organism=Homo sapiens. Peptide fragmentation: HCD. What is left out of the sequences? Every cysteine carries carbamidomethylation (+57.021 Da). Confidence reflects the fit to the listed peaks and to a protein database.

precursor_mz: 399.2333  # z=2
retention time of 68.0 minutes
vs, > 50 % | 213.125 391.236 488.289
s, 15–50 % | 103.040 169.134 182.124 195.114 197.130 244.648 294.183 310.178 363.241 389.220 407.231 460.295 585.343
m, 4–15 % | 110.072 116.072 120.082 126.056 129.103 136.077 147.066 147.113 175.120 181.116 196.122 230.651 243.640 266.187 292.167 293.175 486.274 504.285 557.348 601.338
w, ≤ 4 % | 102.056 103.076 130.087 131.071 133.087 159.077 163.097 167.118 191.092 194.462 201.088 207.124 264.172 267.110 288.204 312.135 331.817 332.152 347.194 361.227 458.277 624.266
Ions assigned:
116.07  y1 +P
213.13  y2 +P
310.18  y3 +P
407.23  y4 +P
504.29  y5 +P
601.34  y6 +P
197.13  b2 +PV
294.18  b3 +P
391.24  b4 +P
488.29  b5 +P
585.34  b6 +P
195.11  y2-H2O
292.17  y3-H2O
389.22  y4-H2O
169.13  a2
266.19  a3
363.24  a4
460.30  a5
557.35  a6
486.27  int PPPPP
Proposed peptide: PVPPPPPP, 99%
Modifications: none; Molecular formula: C40H60N8O9; Cleavages seen: 6 of 7; Observed mass: 796.452 Da